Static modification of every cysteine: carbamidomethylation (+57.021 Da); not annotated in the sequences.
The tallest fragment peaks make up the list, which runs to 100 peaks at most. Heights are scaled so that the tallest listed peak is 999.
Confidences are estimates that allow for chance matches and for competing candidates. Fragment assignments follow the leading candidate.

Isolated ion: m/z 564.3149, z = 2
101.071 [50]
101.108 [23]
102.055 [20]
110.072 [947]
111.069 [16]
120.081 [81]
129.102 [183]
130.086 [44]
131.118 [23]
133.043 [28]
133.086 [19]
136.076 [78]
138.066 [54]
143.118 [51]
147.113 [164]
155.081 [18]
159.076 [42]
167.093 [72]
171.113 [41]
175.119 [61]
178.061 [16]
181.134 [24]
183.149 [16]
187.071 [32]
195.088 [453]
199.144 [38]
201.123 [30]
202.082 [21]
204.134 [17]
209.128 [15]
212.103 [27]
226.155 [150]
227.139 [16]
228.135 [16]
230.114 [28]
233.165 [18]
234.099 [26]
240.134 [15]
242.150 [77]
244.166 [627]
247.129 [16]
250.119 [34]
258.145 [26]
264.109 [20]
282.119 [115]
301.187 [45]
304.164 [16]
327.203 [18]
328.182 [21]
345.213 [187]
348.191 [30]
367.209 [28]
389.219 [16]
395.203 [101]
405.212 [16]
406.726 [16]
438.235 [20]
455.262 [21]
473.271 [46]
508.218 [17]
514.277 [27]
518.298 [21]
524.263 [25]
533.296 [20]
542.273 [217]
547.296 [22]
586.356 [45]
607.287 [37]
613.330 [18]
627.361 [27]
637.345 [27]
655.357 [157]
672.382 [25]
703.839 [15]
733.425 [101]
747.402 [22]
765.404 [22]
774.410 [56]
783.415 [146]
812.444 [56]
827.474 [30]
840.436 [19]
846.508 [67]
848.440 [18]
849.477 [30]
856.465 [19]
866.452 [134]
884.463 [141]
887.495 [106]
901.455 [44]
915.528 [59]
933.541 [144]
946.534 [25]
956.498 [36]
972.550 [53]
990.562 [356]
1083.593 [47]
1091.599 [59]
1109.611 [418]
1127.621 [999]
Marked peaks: [(147.113, "y1"), (244.166, "y2"), (345.213, "y3"), (473.271, "y4"), (586.356, "y5"), (733.425, "y6"), (846.508, "y7"), (933.541, "y8"), (990.562, "y9"), (195.088, "b2"), (282.119, "b3"), (395.203, "b4"), (542.273, "b5"), (655.357, "b6"), (328.182, "b6++"), (783.415, "b7"), (884.463, "b8"), (129.102, "y1-H2O"), (130.086, "y1-NH3"), (226.155, "y2-H2O"), (227.139, "y2-NH3"), (327.203, "y3-H2O"), (455.262, "y4-H2O"), (915.528, "y8-H2O"), (972.550, "y9-H2O"), (264.109, "b3-H2O"), (524.263, "b5-H2O"), (637.345, "b6-H2O"), (765.404, "b7-H2O"), (866.452, "b8-H2O"), (167.093, "a2"), (367.209, "a4"), (514.277, "a5"), (627.361, "a6"), (856.465, "a8"), (1127.621, "precursor"), (201.123, "SL internal"), (212.103, "QT-H2O internal"), (230.114, "QT internal"), (240.134, "GSL-H2O internal"), (242.150, "LQ internal"), (258.145, "GSL internal"), (348.191, "SLF internal"), (389.219, "FLQ internal"), (405.212, "GSLF internal"), (101.071, "imm(Q)"), (101.108, "imm(K)"), (110.072, "imm(H)"), (120.081, "imm(F)")]
Candidate sequences:
1) HGSLFLQTPK	99%
PTMs: none
Formula: C52H82N14O14
Calculated monoisotopic mass: 1126.6135 Da
Precursor error: +1.6 ppm
Intensity explained: 76%
Source protein: L-lactate dehydrogenase B chain (LDHB, P07195)
Organism: Homo sapiens
Observed mass: 1126.615 Da
Cleavage: one end was not made by the enzyme

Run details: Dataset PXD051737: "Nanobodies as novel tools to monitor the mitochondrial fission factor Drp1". The sample is from Homo sapiens. Sample conditions: strain: U2OS; material: cell lysate pull-down (bound fraction); extract: nanotrap immunoprecipitation. The digest was prepared with trypsin. Instrument: Q Exactive HF. The peak lists were processed by MaxQuant, which moves fragments of known charge to their 1+ m/z.